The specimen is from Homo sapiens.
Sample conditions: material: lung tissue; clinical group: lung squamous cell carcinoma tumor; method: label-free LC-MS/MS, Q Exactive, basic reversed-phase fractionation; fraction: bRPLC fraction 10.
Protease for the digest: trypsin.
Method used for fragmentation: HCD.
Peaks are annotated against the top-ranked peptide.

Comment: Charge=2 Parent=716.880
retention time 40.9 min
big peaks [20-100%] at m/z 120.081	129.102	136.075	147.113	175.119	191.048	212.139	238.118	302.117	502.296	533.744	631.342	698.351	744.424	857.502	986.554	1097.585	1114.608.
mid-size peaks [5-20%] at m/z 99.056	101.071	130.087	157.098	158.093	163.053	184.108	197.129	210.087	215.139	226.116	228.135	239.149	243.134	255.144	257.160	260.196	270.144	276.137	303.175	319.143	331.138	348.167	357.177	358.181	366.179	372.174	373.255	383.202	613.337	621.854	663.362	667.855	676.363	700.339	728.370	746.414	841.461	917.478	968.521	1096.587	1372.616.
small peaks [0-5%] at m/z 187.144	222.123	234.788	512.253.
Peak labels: [(175.119, "y1"), (373.255, "y3"), (502.296, "y4"), (631.342, "y5"), (744.424, "y6"), (857.502, "y7"), (986.554, "y8"), (1114.608, "y9"), (621.854, "y10²⁺"), (191.048, "b1"), (319.143, "b2"), (158.093, "y1-NH3"), (257.160, "y2-NH3"), (1097.585, "y9-NH3"), (255.144, "b2-CH4SO"), (302.117, "b2-NH3"), (383.202, "b3-CH4SO"), (163.053, "a1"), (215.139, "int EI-CO"), (243.134, "int EI"), (372.174, "int LEE"), (101.071, "Imm-Q")]
Likeliest peptide: [+43.0058]-M[+15.9949]KQEILEEVVR, confident, 99%
Modifications: carbamylation on the N-terminus and oxidation on M1 | Formula: C60H105N17O21S | Intensity explained: 55% | Species: Homo sapiens | Observed mass: 1431.745 Da